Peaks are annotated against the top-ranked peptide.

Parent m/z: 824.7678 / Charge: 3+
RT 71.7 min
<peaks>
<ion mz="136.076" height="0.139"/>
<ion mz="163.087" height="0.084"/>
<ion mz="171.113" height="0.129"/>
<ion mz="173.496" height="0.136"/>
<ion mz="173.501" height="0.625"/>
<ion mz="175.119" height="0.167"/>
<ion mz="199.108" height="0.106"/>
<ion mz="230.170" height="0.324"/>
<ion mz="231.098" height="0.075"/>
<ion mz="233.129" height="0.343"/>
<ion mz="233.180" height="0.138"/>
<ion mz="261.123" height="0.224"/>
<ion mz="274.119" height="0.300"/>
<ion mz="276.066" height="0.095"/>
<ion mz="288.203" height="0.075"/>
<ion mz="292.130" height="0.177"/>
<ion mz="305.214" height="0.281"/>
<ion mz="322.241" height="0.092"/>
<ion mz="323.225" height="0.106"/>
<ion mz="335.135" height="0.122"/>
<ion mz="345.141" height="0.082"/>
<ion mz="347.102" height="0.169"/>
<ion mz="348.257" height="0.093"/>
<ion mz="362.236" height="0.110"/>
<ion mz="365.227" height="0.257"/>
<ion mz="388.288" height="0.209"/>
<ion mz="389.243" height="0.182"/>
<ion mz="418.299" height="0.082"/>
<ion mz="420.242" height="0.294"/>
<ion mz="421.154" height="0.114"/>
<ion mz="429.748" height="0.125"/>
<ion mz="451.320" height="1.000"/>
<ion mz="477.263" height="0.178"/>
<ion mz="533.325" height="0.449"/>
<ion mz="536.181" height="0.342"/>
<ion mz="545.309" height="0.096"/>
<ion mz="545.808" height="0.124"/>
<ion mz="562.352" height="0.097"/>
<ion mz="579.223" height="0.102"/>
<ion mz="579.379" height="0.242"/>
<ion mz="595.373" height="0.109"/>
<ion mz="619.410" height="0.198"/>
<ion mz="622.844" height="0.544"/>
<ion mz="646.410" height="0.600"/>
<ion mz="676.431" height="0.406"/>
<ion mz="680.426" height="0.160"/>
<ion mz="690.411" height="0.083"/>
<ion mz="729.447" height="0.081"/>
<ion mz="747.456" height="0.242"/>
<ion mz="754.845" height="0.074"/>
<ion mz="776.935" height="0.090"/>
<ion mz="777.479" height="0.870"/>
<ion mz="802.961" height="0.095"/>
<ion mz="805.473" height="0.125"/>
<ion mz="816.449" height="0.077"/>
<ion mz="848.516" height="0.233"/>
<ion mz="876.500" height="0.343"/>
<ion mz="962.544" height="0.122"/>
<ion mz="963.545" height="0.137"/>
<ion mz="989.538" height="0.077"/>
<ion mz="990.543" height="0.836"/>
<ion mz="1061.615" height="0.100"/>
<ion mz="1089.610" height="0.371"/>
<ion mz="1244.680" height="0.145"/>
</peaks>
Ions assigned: y1 +K(+304.21) 451.32, y2 +Q 579.38, y3 +T 680.43, y4 +P 777.48, y4++ 389.24, y5 +A 848.52, y6 +D 963.55, b1 +(+304.21)-D 420.24, b2 +L 533.33, b3 +L 646.41, b4 +T 747.46, b5 +E 876.50, b6 +N 990.54, b7 +V 1089.61, y2-NH3 562.35, b4-H2O 729.45, a6 962.54, a7 1061.62, internal PT-CO 171.11, internal PT 199.11, internal TE 231.10, internal PY-CO 233.13, internal PY 261.12, internal C(+57.02)D 276.07, internal TEN 345.14, internal C(+57.02)DA 347.10, internal PYC(+57.02) 421.15, internal PYC(+57.02)D 536.18, imm Y 136.08, whole tag 305.21
Assignment: (+304.21)-DLLTENVPYC(+57.02)DAPTQK(+304.21)
P(correct): 0.99
Monoisotopic mass: 2471.2863 Da
Explained intensity: 60%

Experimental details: Sample organism: Rattus norvegicus. The digest was prepared with trypsin. The fragmentation method was HCD, and the measurements were made on Orbitrap Fusion.